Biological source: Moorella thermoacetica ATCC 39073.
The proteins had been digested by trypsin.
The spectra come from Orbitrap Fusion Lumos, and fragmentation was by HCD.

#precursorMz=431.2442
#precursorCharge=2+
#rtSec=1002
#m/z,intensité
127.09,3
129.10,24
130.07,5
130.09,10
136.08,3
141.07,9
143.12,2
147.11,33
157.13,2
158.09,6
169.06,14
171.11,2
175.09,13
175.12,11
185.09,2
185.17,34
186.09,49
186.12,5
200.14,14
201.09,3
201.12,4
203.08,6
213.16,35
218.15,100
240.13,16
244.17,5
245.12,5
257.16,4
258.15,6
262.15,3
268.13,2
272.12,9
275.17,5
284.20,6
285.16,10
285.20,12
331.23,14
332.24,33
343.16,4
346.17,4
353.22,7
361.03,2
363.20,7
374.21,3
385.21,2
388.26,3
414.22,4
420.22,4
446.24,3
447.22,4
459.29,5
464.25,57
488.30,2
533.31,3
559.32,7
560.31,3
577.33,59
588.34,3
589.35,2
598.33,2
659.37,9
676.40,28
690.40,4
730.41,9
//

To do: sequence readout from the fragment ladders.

The precursor m/z of 431.2442 at charge 2+ translates to a neutral mass of 860.474 Da.

y ladder (C-terminus first), start = water + proton (19.018):
y1 175.12: +156.10 = R
y2 262.15: +87.03 = S
y3 363.20: +101.05 = T
y4 464.25: +101.05 = T
y5 577.33: +113.08 = L/I
y6 676.40: +99.07 = V
Interval from the last y ion to the full peptide (MH+): 185.08 = possibly A + N, or G + Q

The b ladder begins at 1.007 (a proton) and is read from the N-terminus:
b2 186.09: +185.08 = possibly A + N, or G + Q
b3 285.16: +99.07 = V

Combined: (185.08 Da)VLTTSR. These steps give only the mass of each gap. L stands for leucine or isoleucine, which have the same mass.

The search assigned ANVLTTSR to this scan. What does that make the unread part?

AN weighs 185.080, for the gap of 185.08.
Peptide mass: 860.472 Da (calculated).

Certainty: 99%
Peak assignments:
| m/z | ion |
|---|---|
| 577.33 | y5 |
| 464.25 | y4 |
| 186.09 | b2 |
| 676.40 | y6 |
| 169.06 | b2-17 |
| 175.12 | y1 |
| 285.16 | b3 |
| 659.37 | y6-17 |
| 363.20 | y3 |
| 559.32 | y5-18 |
| 158.09 | a2 |
| 245.12 | y2-17 |
| 257.16 | a3 |
| 346.17 | y3-17 |
| 447.22 | y4-17 |
| 446.24 | y4-18 |
| 262.15 | y2 |
| 560.31 | y5-17 |
| 268.13 | b3-17 |